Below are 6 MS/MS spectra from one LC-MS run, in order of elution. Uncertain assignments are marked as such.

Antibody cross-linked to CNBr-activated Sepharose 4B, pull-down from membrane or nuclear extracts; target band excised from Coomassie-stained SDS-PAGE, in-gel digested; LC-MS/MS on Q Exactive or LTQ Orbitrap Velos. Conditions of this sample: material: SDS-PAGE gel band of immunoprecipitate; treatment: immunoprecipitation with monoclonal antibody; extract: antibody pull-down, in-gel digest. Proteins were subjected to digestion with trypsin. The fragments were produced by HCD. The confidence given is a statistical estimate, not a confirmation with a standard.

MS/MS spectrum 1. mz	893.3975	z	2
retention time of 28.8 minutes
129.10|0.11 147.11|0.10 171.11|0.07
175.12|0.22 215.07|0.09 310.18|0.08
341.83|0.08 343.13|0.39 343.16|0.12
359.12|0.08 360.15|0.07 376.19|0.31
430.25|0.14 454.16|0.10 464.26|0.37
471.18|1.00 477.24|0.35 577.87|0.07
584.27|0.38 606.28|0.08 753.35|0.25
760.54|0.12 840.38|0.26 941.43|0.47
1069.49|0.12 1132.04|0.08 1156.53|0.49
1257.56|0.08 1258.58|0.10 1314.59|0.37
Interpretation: LGGDEGTSQTSFETSNR
How sure: 99%
Modifications: none
Chemical formula: C71H112N22O32
Bonds covered: 13 of 16
Ions assigned: b2+ (171.11); y1+ (175.12); b4+ (343.16); int. GGDE (359.12); y3+ (376.19); y4+ (477.24); y5+ (606.28); y6+ (753.35); y7+ (840.38); y8+ (941.43); y9+ (1069.49); y10+ (1156.53); y11+ (1257.56); y12+ (1314.59)

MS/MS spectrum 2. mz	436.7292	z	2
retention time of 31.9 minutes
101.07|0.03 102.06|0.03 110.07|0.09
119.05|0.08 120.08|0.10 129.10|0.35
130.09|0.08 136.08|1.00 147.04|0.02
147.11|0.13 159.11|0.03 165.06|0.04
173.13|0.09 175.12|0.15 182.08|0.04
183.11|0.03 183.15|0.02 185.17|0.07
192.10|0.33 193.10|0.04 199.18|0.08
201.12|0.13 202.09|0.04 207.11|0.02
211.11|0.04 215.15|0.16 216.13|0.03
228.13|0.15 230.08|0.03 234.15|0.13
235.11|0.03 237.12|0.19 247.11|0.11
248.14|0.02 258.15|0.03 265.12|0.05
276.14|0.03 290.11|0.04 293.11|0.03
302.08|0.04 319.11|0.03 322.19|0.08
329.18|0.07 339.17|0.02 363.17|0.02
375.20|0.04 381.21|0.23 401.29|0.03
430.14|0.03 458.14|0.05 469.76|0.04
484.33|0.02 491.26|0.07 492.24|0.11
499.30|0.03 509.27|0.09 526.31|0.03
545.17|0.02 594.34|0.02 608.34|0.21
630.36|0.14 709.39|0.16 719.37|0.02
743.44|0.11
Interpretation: YTVQFSK
How sure: 99%
Modifications: none
Chemical formula: C41H61N9O12
Bonds covered: 6 of 6
Ions assigned: imm Q (101.07); imm F (120.08); y1-H2O+ (129.10); y1-NH3+ (130.09); imm Y (136.08); y1+ (147.11); int. TV-CO (173.13); int. TV-H2O (183.11); int. TV (201.12); int. FS-CO (207.11); y2-H2O+ (216.13); int. VQ (228.13); y2+ (234.15); int. FS (235.11); a2+ (237.12); b2-H2O+ (247.11); int. QF-CO (248.14); b2+ (265.12); int. QF (276.14); int. TVQ (329.18); int. QFS (363.17); int. VQF (375.20); y3+ (381.21); y4-H2O+ (491.26); b4+ (492.24); y4+ (509.27); y5+ (608.34); y6+ (709.39)

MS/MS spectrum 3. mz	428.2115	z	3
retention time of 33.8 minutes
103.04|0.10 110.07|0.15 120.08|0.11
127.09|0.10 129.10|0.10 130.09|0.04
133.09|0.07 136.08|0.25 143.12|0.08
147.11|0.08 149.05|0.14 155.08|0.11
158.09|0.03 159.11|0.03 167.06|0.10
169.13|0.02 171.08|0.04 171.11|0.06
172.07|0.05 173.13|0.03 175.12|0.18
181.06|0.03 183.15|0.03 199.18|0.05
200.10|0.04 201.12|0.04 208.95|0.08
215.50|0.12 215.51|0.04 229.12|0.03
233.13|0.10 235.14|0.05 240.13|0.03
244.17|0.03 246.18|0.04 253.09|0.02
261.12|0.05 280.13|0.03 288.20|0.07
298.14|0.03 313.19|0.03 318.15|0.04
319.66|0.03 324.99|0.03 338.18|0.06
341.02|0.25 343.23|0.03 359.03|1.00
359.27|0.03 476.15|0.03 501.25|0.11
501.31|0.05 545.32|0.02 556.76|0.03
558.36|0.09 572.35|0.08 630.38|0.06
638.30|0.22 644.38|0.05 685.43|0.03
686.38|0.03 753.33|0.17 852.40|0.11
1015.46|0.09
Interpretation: LGPYVDHYYR
How sure: 99%
Modifications: none
Chemical formula: C61H83N15O16
Bonds covered: 8 of 9
Ions assigned: imm H (110.07); imm Y (136.08); a2+ (143.12); y1-NH3+ (158.09); b2+ (171.11); y1+ (175.12); int. GPY (318.15); y4++ (319.66); y2+ (338.18); y3+ (501.25); y8++ (556.76); y4+ (638.30); y5+ (753.33); y6+ (852.40); y7+ (1015.46)

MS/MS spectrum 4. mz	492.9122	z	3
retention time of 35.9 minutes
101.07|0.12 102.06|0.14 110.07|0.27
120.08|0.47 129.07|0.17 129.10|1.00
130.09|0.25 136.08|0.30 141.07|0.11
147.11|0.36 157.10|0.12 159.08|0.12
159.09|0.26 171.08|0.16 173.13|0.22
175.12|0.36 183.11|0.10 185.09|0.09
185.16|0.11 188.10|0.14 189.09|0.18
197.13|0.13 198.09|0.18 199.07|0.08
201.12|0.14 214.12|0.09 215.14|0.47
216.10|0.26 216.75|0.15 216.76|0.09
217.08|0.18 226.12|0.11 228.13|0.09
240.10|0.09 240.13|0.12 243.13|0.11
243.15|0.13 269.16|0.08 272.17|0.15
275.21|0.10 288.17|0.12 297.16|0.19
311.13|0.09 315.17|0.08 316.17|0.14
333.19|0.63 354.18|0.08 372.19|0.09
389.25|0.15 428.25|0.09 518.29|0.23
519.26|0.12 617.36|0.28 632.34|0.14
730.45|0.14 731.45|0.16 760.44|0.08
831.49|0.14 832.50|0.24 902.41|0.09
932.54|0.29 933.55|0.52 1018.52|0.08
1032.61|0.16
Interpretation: LESEEEKLADWK
How sure: 99%
Modifications: none
Chemical formula: C65H101N15O24
Bonds covered: 7 of 11
Ions assigned: imm E (102.06); y1-H2O+ (129.10); y1-NH3+ (130.09); y1+ (147.11); imm W (159.09); a2+ (215.14); y3-NH3++ (216.10); b2+ (243.13); y2-NH3+ (316.17); y2+ (333.19); int. KLAD (428.25); y4+ (519.26); y5+ (632.34); y6+ (760.44); y8+ (1018.52)

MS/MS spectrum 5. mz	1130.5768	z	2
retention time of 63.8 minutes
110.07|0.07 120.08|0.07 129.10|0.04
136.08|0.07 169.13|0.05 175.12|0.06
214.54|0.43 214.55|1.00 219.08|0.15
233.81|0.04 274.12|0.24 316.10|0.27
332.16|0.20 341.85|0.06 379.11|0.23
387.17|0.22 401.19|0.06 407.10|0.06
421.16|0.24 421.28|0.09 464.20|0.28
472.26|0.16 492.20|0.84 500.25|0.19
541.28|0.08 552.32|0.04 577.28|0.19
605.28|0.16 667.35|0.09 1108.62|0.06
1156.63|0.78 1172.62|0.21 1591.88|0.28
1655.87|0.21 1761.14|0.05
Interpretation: IC[Carbamidomethyl]M[Oxidation]AIPAM[Oxidation]AIPPLIMDTLEK
How sure: 80%
Competing matches: IC[Carbamidomethyl]M[Oxidation]AIPAMAIPPLIM[Oxidation]DTLEK (10%)
Too few site-determining ions to place the modification firmly.
Ions assigned (best match): y1-H2O+ (129.10); b2+ (274.12); int. M[Oxidation]AI (332.16); int. C[Carbamidomethyl]M[Oxidation]A (379.11); int. PAM[Oxidation]A (387.17); b3+ (421.16); int. IPPL (421.28); a4+ (464.20); b4+ (492.20); int. PAM[Oxidation]AI (500.25); b5-CH4SO+ (541.28); int. PPLIM (552.32); a5+ (577.28); b5+ (605.28); int. PPLIMD (667.35); y10+ (1156.63); y15-CH4SO+ (1591.88); y15+ (1655.87)

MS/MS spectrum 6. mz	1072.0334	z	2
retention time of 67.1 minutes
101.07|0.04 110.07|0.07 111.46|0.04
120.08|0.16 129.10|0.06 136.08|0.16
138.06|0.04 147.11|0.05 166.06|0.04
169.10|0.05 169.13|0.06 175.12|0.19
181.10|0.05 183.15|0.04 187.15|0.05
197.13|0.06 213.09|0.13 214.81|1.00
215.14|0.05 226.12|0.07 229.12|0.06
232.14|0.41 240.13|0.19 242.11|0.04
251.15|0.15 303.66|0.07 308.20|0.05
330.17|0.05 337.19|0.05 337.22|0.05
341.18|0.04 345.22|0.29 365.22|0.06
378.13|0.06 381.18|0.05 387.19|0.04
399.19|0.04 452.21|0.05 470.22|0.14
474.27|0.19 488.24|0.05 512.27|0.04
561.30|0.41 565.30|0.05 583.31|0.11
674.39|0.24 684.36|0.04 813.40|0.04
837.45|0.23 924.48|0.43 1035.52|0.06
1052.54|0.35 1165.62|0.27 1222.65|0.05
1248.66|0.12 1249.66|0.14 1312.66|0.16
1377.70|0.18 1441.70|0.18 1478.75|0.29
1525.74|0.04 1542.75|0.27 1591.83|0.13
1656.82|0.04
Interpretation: ASVETLTEM[Oxidation]LQSYISEIGR
How sure: 99%
Modifications: oxidation on M9
Chemical formula: C91H151N23O34S
Bonds covered: 15 of 18
Ions assigned: imm Q (101.07); imm Y (136.08); y1+ (175.12); int. TL-CO (187.15); int. TL-H2O (197.13); int. TL (215.14); int. VE (229.12); y2+ (232.14); b3-H2O+ (240.13); int. VET (330.17); y3+ (345.22); int. TEM[Oxidation] (378.13); b4+ (387.19); b5-H2O+ (470.22); y4+ (474.27); b5+ (488.24); y5+ (561.30); y10++ (583.31); y6+ (674.39); b7-H2O+ (684.36); b8-H2O+ (813.40); y7+ (837.45); y8+ (924.48); y9-NH3+ (1035.52); y9+ (1052.54); y10+ (1165.62); y11-CH4SO+ (1248.66); y11-CH4SO+ M+1 (1249.66); y11+ (1312.66); y12-CH4SO+ (1377.70); y12+ (1441.70); y13-CH4SO+ (1478.75); y13+ (1542.75); y14-CH4SO+ (1591.83)